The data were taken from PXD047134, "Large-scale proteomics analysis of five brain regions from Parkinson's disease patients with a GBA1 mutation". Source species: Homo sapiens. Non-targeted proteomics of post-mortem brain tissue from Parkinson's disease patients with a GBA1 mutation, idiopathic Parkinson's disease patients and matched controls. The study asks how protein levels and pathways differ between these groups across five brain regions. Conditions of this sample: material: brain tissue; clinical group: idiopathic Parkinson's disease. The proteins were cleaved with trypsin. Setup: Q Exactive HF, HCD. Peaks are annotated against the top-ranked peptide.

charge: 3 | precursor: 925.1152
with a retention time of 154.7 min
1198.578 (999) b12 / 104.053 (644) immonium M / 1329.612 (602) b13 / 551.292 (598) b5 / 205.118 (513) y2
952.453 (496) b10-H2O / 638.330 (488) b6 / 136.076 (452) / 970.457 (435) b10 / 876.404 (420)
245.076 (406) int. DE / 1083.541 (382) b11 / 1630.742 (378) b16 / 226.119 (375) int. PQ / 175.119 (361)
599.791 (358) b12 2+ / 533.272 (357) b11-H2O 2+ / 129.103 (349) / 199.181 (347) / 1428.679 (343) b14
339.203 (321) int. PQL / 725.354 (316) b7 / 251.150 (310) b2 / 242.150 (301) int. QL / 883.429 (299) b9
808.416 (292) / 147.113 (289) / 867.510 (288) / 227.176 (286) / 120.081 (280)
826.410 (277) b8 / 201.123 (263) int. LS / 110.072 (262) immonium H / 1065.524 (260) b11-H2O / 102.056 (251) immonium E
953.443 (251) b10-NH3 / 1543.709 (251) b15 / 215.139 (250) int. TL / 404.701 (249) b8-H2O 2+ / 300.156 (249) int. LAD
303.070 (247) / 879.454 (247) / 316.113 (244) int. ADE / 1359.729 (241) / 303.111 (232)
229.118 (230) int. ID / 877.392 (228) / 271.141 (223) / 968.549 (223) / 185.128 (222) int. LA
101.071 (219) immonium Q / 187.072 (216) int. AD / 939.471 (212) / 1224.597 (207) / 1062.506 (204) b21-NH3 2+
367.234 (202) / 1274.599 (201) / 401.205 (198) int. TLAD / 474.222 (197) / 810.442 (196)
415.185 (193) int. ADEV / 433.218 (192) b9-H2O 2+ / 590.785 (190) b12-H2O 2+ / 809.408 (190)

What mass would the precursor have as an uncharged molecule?
Computed: 2772.324 Da. Method: (m/z − 1.00728) × 3.

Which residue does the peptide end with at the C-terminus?
Serine, written S.

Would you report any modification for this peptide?
No modifications to list.

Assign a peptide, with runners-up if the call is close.
HLSNVSSTGSIDMVDSPQLATLADEVS (firm)

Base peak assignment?
The m/z 1198.578 peak is b12, meaning the first 12 residues (HLSNVSSTGSID), charge 1+.

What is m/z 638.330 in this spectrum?
The m/z 638.330 peak is b6, meaning the first 6 residues (HLSNVS), charge 1+.

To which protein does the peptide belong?
Microtubule-associated protein tau (MAPT, P10636), residues 724 to 750.